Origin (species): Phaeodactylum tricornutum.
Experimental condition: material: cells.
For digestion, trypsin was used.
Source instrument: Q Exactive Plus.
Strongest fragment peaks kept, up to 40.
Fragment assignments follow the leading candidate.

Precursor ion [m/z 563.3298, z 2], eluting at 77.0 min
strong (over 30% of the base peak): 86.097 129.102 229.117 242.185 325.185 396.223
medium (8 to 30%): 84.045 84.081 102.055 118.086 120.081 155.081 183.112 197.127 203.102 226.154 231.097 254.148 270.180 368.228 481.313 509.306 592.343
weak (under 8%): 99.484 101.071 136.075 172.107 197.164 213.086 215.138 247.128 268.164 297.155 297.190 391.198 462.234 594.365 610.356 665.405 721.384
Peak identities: [(84.05, "imm E-H2O"), (86.10, "imm L/I"), (102.06, "imm E"), (118.09, "y1"), (129.10, "a1"), (155.08, "PG internal"), (197.13, "LT-H2O internal"), (203.10, "TE-CO internal"), (213.09, "TE-H2O internal"), (215.14, "LT internal"), (229.12, "y2-H2O"), (231.10, "TE internal"), (242.19, "a2"), (247.13, "y2"), (254.15, "PGV internal"), (268.16, "LPG internal"), (270.18, "b2"), (325.19, "PGVA internal"), (396.22, "PGVAA internal"), (509.31, "PGVAAL internal"), (594.37, "b6"), (665.41, "b7")]
Interpretation: [Carbamidomethyl]-VLPGVAALTEV (prob. 0.60); or another sequence or form (prob. 0.40)
Precursor neutral mass: 1124.645 Da